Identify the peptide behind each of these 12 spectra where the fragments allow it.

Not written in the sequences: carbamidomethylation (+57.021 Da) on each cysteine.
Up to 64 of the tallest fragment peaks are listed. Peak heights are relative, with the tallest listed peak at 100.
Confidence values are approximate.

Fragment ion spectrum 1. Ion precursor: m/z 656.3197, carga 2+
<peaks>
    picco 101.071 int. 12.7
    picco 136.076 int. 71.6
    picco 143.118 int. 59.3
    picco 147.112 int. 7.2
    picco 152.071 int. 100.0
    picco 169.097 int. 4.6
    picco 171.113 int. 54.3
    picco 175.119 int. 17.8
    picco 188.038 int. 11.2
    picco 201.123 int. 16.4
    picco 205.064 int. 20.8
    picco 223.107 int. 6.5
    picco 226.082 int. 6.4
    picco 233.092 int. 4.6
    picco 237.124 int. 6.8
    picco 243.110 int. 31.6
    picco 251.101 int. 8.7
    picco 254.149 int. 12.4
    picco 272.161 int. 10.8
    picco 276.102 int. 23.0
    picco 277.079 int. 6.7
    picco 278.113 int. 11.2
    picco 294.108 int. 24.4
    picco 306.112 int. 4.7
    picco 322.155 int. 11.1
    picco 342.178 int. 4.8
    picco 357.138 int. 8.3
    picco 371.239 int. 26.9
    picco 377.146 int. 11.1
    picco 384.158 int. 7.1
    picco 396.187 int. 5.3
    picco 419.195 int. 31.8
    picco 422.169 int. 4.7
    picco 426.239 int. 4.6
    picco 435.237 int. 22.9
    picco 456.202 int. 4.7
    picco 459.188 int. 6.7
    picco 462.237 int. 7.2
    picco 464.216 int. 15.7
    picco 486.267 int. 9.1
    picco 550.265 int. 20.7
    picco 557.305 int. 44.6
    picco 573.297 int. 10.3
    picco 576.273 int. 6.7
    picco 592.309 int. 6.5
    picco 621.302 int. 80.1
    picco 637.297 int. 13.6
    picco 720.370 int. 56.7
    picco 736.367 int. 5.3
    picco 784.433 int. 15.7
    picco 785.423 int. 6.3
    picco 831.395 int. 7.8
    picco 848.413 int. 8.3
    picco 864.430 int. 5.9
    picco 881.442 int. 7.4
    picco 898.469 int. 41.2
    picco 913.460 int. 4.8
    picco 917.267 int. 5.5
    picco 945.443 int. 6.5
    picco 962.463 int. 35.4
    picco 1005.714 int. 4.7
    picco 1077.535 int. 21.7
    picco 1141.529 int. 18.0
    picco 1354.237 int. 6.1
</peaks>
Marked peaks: y1 +R at 175.12, y5 at 637.30, y6 +V at 736.37, y7 +Q at 864.43, y9 +YN at 1141.53, b2 +VA at 171.11, b5 +YNQ at 576.27, a2 at 143.12, internal NQV at 342.18, immonium Q at 101.07, immonium Y at 136.08
Likeliest peptide: VAYNQVADIM(diox)R
Confidence in the match: tentative

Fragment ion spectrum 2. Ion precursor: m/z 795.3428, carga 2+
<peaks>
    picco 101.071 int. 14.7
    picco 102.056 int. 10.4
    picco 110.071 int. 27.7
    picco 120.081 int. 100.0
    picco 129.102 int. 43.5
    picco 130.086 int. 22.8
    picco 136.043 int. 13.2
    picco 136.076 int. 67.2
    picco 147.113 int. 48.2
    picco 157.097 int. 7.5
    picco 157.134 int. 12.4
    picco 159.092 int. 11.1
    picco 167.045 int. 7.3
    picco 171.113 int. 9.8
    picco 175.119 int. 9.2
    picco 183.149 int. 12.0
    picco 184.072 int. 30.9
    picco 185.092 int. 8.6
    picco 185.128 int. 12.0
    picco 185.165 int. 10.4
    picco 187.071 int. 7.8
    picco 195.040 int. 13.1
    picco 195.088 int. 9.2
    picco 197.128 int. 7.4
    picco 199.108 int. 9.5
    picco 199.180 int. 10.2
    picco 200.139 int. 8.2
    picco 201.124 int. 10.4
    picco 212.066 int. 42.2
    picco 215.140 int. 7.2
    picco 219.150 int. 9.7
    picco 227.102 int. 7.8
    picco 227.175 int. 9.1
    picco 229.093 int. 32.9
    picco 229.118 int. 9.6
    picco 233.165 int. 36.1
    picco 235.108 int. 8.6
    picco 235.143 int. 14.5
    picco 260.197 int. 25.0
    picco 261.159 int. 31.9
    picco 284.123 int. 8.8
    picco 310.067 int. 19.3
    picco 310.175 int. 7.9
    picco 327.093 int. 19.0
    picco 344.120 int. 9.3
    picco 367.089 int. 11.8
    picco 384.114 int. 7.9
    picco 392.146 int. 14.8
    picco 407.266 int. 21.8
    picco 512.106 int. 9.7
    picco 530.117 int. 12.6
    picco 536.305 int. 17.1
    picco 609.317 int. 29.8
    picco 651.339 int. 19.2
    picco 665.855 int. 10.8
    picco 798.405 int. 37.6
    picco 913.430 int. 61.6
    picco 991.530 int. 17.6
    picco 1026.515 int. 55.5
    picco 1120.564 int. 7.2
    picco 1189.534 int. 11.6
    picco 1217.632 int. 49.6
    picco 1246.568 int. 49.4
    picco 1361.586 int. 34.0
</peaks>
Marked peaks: y1 +K at 147.11, y2 +L at 260.20, y3 +F at 407.27, y4 +E at 536.31, y5 +D at 651.34, y6 +F at 798.41, y7 +D at 913.43, y8 +L at 1026.52, y9 +M(diox) at 1189.53, y10 +G at 1246.57, y11 +D at 1361.59, b2 +NN at 229.09, b3 +D at 344.12, y1-18 at 129.10, y1-17 at 130.09, b2-17 at 212.07, b3-17 at 327.09, b4-17 at 384.11, internal LD-28 at 201.12, internal LD at 229.12, internal FL-28 at 233.17, internal FL at 261.16, internal M(diox)LD at 392.15, immonium E at 102.06, immonium F at 120.08
Likeliest peptide: NNDGM(diox)LDFDEFLK
Confidence in the match: good
PTMs: dioxidation on M5; Calculated monoisotopic mass: 1588.6715 Da

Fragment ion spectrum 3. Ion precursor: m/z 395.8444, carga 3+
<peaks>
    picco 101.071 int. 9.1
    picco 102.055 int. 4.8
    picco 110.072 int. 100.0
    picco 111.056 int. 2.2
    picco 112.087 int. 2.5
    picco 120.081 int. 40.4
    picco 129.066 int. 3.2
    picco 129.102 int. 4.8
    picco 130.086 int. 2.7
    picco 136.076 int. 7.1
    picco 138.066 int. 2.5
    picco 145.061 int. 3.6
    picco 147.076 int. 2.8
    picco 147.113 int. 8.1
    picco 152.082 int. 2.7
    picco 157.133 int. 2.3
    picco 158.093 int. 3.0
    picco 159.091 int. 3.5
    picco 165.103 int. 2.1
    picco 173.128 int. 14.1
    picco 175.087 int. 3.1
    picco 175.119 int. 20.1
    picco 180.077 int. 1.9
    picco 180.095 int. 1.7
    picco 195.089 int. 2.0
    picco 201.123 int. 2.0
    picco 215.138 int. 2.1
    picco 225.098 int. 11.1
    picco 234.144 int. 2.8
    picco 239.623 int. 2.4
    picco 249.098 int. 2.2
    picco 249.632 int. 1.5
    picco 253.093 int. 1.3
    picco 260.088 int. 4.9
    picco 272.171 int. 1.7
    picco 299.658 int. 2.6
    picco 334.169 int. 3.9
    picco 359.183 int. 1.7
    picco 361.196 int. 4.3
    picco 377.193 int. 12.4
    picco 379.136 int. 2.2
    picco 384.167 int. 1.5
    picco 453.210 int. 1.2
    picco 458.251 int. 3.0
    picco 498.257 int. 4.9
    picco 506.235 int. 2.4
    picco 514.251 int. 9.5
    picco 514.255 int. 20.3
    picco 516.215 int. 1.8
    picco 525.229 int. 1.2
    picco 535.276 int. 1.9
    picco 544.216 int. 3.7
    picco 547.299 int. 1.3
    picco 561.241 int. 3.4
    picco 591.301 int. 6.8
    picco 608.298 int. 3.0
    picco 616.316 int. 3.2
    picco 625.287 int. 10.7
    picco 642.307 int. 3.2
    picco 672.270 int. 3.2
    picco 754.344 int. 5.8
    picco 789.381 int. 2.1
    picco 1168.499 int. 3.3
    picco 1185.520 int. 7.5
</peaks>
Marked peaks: y1 +R at 175.12, y2 +W(ox) at 377.19, y3 +H at 514.25, y4 +Q at 642.31, y5 +F at 789.38, b2 +HS at 225.10, b5 +GDF at 544.22, b6 +Q at 672.27, y1-17 at 158.09, y2-18 at 359.18, y4-17 at 625.29, y8-17^2 at 516.22, b4-18 at 379.14, prec at 1185.52, internal SG at 145.06, internal SGD at 260.09, immonium Q at 101.07, immonium H at 110.07, immonium R-17 at 112.09, immonium F at 120.08, immonium W at 159.09
Likeliest peptide: HSGDFQHW(ox)R
Confidence in the match: fair

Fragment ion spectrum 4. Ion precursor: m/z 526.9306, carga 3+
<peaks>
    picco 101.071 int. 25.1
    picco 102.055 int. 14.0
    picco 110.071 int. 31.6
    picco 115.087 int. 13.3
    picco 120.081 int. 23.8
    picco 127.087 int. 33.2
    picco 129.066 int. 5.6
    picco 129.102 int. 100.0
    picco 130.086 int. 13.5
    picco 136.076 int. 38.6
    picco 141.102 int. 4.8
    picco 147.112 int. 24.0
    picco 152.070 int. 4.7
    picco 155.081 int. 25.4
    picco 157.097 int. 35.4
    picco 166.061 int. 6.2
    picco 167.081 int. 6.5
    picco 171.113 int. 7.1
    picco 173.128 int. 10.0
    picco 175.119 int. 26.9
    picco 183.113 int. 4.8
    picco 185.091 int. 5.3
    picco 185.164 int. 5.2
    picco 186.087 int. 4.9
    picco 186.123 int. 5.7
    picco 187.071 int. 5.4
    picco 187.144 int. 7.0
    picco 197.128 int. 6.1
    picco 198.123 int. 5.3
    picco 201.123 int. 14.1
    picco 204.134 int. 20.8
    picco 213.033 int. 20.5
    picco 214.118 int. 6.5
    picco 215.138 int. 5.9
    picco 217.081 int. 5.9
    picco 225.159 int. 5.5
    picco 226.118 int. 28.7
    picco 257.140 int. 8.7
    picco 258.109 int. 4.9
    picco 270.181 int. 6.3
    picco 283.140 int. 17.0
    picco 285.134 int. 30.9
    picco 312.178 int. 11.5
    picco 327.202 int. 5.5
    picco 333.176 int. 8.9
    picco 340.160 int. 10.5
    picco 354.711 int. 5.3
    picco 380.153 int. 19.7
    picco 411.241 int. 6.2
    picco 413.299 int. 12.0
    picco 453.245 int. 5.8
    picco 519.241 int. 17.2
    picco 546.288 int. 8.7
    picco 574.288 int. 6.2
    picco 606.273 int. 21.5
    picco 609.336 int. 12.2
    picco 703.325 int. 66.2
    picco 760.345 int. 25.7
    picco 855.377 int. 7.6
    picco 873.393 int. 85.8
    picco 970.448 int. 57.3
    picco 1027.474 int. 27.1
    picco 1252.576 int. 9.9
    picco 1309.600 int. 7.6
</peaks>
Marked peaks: y1 +K at 147.11, y2 +G at 204.13, y3 +E at 333.18, y5 +GE at 519.24, y6 +S at 606.27, y7 +P at 703.33, y8 +G at 760.35, y9 +P(ox) at 873.39, y10 +P at 970.45, y11 +G at 1027.47, y13 +PQ at 1252.58, y14 +G at 1309.60, b2 +GV at 157.10, b3 +L at 270.18, b4 +G at 327.20, b7 +PQG at 609.34, y1-17 at 130.09, y2-18 at 186.12, y9-18 at 855.38, a2 at 129.10, internal GP-28 at 127.09, internal GP at 155.08, internal PS-18 at 167.08, internal LG at 171.11, internal PS at 185.09, internal QG at 186.09, internal GE at 187.07, internal PQ-28 at 198.12, internal PQ at 226.12, internal GPQ at 283.14, internal GPQG at 340.16, immonium Q at 101.07, immonium E at 102.06
Likeliest peptide: GVLGPQGPP(ox)GPSGEEGK
Confidence in the match: good
PTMs: oxidation on P9; Calculated monoisotopic mass: 1577.7686 Da

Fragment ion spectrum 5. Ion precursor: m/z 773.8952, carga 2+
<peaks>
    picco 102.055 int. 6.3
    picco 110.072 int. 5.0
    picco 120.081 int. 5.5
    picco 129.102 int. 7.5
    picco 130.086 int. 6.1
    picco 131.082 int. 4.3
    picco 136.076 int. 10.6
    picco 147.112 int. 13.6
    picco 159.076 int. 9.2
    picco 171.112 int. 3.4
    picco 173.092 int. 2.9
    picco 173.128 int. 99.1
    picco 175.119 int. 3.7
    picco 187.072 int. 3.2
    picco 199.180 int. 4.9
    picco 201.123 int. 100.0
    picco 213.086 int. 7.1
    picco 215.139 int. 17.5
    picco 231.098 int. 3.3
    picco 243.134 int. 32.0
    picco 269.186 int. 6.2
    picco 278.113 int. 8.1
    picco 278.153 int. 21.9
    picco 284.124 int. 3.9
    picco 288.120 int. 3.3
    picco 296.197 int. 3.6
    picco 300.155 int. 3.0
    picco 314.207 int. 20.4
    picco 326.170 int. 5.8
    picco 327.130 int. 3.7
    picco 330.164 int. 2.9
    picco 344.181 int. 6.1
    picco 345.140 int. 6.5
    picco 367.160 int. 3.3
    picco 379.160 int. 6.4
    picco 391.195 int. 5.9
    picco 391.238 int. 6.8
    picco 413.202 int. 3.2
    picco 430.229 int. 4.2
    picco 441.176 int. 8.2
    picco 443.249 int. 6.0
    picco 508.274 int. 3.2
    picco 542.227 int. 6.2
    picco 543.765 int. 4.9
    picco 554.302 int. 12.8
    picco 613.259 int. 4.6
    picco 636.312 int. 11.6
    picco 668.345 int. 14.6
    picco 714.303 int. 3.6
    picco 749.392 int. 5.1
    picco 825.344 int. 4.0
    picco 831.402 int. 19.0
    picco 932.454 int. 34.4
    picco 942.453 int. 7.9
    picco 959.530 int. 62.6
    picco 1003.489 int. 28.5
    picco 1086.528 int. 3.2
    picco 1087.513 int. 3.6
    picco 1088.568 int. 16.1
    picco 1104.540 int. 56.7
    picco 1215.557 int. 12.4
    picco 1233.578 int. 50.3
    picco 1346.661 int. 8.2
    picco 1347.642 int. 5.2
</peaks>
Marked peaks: y1 +K at 147.11, y2 +M at 278.15, y3 +I at 391.24, y4 +Y at 554.30, y5 +N at 668.35, y6 +Y at 831.40, y7 +T at 932.45, y8 +A at 1003.49, y9 +T at 1104.54, y10 +E at 1233.58, y11 +I at 1346.66, b2 +SL at 201.12, b3 +I at 314.21, b4 +E at 443.25, y1-18 at 129.10, y1-17 at 130.09, y9-18 at 1086.53, y9-17 at 1087.51, y9-18^2 at 543.77, b3-18 at 296.20, a2 at 173.13, internal TA at 173.09, internal ET-18 at 213.09, internal IE-28 at 215.14, internal ET at 231.10, internal IE at 243.13, internal YN at 278.11, internal IET-18 at 326.17, internal IET at 344.18, internal TYN at 379.16, internal NYI at 391.20, internal YNY at 441.18, internal TYNY at 542.23, immonium E at 102.06, immonium Y at 136.08
Likeliest peptide: SLIETATYNYIMK
Confidence in the match: good
PTMs: none; Calculated monoisotopic mass: 1545.7749 Da

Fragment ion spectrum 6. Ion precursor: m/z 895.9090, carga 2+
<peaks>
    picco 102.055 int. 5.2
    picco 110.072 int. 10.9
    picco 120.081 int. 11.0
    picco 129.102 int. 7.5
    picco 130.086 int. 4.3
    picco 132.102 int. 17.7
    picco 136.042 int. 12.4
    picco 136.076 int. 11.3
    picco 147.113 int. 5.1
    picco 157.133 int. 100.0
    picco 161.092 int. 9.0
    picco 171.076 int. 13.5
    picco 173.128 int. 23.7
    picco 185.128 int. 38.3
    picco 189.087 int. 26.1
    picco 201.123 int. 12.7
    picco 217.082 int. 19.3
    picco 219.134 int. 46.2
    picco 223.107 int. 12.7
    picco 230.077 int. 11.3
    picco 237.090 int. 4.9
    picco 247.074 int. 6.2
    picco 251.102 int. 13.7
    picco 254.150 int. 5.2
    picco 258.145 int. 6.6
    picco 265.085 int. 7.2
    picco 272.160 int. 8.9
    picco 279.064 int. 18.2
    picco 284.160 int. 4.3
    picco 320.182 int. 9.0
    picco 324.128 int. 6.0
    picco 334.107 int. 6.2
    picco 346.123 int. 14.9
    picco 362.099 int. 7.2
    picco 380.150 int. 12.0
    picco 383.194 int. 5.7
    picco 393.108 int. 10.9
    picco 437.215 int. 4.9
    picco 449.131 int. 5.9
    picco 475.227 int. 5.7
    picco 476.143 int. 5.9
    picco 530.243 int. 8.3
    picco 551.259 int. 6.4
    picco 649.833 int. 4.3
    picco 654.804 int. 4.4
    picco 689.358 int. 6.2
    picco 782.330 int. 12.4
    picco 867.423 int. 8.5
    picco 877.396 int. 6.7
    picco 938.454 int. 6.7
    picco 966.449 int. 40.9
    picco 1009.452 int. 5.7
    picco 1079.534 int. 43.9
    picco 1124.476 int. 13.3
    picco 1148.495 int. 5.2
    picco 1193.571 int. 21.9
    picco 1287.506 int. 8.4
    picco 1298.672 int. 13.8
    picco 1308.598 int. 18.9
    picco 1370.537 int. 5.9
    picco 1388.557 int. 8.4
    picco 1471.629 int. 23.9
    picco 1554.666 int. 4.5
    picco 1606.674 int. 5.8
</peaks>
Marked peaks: y1 +I at 132.10, y2 +S at 219.13, y3 +T at 320.18, y10 at 1148.50, y14 at 1606.67, b2 +AI at 185.13, b3 +S at 272.16, b5 +EE at 530.24, b9 at 966.45, b10 +L at 1079.53, b11 +N at 1193.57, b12 +D at 1308.60, b12^2 at 654.80, b13 +M(diox) at 1471.63, y2-18 at 201.12, b3-18 at 254.15, b4-18 at 383.19, b8-18 at 877.40, b14-18 at 1554.67, a2 at 157.13, a9 at 938.45, internal TS-28 at 161.09, internal TS-18 at 171.08, internal TS at 189.09, internal SE at 217.08, internal ND at 230.08, internal M(diox)T-28 at 237.09, internal M(diox)T-18 at 247.07, internal M(diox)T at 265.09, internal DM(diox) at 279.06, internal DHA at 324.13, internal SEE at 346.12, internal NDM(diox) at 393.11, internal LDHA at 437.22, immonium E at 102.06, immonium H at 110.07
Likeliest peptide: AISEELDHALNDM(diox)TSI
Confidence in the match: tentative
Lower-ranked matches: AISEELDHALNDM(diox)TSL [speculative]
These differ only by I and L, which have the same mass.

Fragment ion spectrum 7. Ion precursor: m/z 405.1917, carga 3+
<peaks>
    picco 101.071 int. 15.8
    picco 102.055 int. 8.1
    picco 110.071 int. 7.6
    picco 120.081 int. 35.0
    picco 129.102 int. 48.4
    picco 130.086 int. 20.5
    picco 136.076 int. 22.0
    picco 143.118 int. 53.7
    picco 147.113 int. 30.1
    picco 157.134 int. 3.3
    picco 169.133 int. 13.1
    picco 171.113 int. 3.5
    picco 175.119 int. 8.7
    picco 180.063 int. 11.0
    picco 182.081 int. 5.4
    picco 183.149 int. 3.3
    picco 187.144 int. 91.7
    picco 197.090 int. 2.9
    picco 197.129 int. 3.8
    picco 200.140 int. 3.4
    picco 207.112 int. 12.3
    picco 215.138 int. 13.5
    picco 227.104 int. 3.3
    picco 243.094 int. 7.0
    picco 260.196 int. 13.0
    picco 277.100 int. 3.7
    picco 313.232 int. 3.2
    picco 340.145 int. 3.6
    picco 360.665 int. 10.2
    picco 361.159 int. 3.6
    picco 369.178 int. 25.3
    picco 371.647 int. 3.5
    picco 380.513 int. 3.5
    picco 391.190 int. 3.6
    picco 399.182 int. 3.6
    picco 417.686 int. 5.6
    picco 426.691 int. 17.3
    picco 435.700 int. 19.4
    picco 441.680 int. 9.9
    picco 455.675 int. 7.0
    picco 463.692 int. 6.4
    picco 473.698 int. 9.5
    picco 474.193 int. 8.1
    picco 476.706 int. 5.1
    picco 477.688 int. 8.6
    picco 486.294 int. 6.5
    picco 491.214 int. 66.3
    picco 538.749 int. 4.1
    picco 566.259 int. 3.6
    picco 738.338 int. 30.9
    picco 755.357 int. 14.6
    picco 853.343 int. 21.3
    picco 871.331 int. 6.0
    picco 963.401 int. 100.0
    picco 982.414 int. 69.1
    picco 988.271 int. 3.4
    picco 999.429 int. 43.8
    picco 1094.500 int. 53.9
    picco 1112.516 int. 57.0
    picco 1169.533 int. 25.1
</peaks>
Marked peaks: y1 +K at 147.11, y2 +I at 260.20, y6 at 755.36, y7^2 +D at 435.70, y8 +E at 999.43, y9 +L at 1112.52, b2 +TL at 215.14, y1-18 at 129.10, y1-17 at 130.09, y6-17 at 738.34, y6-18^2 at 369.18, y7-18^2 at 426.69, y8-17 at 982.41, y8-18^2 at 491.21, y9-18 at 1094.50, b2-18 at 197.13, a2 at 187.14, immonium Q at 101.07, immonium E at 102.06
Likeliest peptide: TLEDQLSEIK + a calcium ion in place of two protons (+37.947 Da) (site open)
Confidence in the match: good

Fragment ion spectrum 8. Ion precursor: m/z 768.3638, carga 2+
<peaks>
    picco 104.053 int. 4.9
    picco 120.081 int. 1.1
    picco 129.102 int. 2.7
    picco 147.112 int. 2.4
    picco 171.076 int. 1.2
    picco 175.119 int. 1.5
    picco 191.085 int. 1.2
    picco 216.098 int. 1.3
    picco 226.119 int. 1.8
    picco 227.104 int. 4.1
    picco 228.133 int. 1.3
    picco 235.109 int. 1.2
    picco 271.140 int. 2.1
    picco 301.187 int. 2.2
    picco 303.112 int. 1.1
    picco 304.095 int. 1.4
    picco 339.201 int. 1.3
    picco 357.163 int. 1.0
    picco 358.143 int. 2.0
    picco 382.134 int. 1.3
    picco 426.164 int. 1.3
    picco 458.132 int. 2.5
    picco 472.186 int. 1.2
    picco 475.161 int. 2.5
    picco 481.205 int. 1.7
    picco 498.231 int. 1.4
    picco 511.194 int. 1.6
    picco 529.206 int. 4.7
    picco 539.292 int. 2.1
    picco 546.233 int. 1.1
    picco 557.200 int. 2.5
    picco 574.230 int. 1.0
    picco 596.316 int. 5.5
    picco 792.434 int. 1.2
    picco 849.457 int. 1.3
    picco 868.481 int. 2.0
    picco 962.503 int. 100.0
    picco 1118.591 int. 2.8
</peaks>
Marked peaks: y1 +R at 175.12, y5 at 539.29, y6 +G at 596.32, y8 +PV at 792.43, y9 +G at 849.46, y10 +P(ox) at 962.50, y12 +GV at 1118.59, b3 +DGM at 304.10, b5 +NG at 475.16, b6 +V at 574.23, b5-17 at 458.13, b6-17 at 557.20, a6 at 546.23, internal P(ox)G at 171.08, internal NGV at 271.14, internal GMN at 303.11, immonium M at 104.05
Likeliest peptide: DGMNGVP(ox)GPVGPP(ox)GPR
Confidence in the match: tentative
Lower-ranked matches: DGMNGVP(ox)GPVGPPGP(ox)R [speculative]
Same sequence; the site is what is uncertain.

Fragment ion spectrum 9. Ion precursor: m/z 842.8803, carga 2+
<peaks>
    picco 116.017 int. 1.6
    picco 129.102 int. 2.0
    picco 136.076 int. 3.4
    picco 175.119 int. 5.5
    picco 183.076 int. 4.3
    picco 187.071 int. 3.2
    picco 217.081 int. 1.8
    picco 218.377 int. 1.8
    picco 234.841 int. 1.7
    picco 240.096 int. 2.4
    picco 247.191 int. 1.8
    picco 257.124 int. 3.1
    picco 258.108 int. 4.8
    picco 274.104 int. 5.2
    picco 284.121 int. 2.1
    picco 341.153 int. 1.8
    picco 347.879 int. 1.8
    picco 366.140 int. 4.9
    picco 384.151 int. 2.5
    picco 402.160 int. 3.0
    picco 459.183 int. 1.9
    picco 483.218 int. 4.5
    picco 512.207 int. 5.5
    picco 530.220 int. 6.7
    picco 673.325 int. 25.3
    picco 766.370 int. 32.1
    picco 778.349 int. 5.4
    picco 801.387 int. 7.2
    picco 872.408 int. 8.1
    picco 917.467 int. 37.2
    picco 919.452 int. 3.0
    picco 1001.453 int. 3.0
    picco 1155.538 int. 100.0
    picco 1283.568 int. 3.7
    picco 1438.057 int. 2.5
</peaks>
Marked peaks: y1 +R at 175.12, y7 at 673.33, y9 +GA at 801.39, y11 +EA at 1001.45, y13 +PG at 1155.54, b3 +SGE at 274.10, b4 +Q at 402.16, b5 +G at 459.18, b6 +A at 530.22, b4-18 at 384.15, b6-18 at 512.21, internal GE at 187.07, internal EQ-18 at 240.10, internal QGA at 257.12, internal EQ at 258.11, internal PGEAGA at 483.22
Likeliest peptide: SGEQGAPGEAGAP(ox)GPSGSR
Confidence in the match: fair

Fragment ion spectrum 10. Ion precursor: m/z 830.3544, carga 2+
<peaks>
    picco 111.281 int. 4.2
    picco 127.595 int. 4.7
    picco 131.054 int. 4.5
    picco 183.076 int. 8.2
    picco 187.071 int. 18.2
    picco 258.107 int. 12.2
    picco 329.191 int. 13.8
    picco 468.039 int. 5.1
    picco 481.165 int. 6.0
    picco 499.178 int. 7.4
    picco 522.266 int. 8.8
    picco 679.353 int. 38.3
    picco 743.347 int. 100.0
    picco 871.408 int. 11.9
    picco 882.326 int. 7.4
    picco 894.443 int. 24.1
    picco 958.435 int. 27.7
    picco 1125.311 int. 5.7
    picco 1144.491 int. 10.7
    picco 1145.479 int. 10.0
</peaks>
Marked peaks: y3 +GPR at 329.19, y7 at 743.35, y9 +GA at 871.41, y10 +S at 958.44, y12 +GE at 1144.49, b2 +GE at 187.07, b3 +A at 258.11, y7-64 at 679.35, y10-64 at 894.44, b6-17 at 499.18
Likeliest peptide: GEAGSNGESGAP(ox)GPM(ox)GPR
Confidence in the match: speculative
Lower-ranked matches: GEAGSNGESGAP(ox)GP(ox)MGPR [speculative]
Same sequence; the site is what is uncertain.

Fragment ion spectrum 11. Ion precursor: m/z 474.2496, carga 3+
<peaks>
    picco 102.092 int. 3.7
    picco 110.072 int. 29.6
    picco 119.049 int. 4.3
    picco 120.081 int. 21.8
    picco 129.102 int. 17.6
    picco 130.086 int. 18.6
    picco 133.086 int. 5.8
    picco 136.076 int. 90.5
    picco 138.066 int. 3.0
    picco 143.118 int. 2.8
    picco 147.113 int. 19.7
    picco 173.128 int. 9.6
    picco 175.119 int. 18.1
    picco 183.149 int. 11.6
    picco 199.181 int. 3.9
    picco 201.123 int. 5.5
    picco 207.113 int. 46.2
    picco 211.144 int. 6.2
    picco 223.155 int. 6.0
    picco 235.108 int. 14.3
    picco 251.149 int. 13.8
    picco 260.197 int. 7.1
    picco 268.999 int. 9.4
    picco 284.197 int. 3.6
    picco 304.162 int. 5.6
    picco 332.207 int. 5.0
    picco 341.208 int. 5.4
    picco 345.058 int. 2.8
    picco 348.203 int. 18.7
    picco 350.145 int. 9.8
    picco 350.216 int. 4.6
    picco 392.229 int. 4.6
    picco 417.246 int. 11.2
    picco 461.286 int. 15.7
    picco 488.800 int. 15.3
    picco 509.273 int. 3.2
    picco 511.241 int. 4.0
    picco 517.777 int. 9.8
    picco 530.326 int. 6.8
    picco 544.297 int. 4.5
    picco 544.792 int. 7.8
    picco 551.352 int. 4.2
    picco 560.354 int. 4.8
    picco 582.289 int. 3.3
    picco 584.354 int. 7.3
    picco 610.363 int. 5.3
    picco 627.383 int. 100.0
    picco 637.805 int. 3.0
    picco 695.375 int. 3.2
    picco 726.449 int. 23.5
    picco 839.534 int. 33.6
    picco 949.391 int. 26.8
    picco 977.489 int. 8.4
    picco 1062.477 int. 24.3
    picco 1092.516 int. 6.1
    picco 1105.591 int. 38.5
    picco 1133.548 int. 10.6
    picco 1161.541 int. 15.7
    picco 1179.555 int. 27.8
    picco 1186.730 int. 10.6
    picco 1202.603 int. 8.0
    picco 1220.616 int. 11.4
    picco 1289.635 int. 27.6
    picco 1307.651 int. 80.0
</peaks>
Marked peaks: y1 +K at 147.11, y2 +L at 260.20, y9^2 at 517.78, y10 +A at 1105.59, y11 +D at 1220.62, y12 +S at 1307.65, b2 +IS at 201.12, b10 at 1062.48, b11 +V at 1161.54, y1-18 at 129.10, y1-17 at 130.09, y5-18^2 at 304.16, y10-18^2 at 544.30, y11-18 at 1202.60, y12-18 at 1289.64, a2 at 173.13, a11 at 1133.55
Likeliest peptide: ISDAPAQIVEVLK with a calcium ion in place of two protons (+37.947 Da) (unlocalised)
Confidence in the match: good

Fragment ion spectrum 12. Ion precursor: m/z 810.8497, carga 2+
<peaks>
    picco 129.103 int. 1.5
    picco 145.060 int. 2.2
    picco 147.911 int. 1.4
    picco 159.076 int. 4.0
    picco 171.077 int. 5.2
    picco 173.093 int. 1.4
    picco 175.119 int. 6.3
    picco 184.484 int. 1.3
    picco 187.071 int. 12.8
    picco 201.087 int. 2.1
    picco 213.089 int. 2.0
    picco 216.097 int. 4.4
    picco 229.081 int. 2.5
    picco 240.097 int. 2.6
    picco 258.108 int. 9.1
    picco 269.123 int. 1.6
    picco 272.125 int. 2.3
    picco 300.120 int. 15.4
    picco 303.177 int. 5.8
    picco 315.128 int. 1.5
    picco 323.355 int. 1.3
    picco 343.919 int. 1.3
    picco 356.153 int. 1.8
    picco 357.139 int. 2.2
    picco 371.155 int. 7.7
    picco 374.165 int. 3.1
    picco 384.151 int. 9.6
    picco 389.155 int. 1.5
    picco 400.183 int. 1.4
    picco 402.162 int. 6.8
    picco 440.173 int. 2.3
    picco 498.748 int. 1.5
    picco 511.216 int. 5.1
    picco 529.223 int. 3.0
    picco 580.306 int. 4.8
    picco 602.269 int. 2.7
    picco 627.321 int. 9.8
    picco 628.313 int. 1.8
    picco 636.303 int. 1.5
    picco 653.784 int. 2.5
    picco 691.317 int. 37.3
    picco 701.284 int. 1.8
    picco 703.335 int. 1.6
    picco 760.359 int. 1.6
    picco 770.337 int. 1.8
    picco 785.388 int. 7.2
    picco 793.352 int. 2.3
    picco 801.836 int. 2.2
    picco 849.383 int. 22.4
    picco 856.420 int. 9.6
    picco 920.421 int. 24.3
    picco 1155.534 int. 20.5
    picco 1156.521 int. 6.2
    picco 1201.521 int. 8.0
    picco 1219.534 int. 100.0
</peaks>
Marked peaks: y1 +R at 175.12, y3 +GA at 303.18, y7 at 691.32, y9 +GT at 849.38, y10 +A at 920.42, y13 +P(ox)GE at 1219.53, y14^2 +S at 653.78, b2 +GE at 187.07, b3 +A at 258.11, b4 +G at 315.13, b5 +S at 402.16, y7-64 at 627.32, y9-64 at 785.39, y10-64 at 856.42, y13-64 at 1155.53, y13-18 at 1201.52, b3-18 at 240.10, b5-18 at 384.15, a2 at 159.08, a5 at 374.17, prec-18^2 at 801.84, internal GS at 145.06, internal P(ox)G at 171.08, internal EA-28 at 173.09, internal EA at 201.09, internal AGS at 216.10, internal GTP(ox) at 272.13, internal P(ox)GE at 300.12, internal P(ox)GEA at 371.16, internal P(ox)GEAGT at 529.22
Likeliest peptide: GEAGSP(ox)GEAGTP(ox)GAM(ox)GAR
Confidence in the match: fair

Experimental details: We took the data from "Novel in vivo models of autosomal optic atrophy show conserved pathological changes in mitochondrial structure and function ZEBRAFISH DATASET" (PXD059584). Sample source (organism): Danio rerio. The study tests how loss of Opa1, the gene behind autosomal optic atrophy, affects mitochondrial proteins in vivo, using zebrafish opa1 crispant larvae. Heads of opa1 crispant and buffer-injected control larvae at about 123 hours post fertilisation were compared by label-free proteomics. Digestion of the proteins employed trypsin. Analysis was carried out on Q Exactive. Peaks come from MaxQuant's processed lists, in which most multiply charged fragments are given as 1+.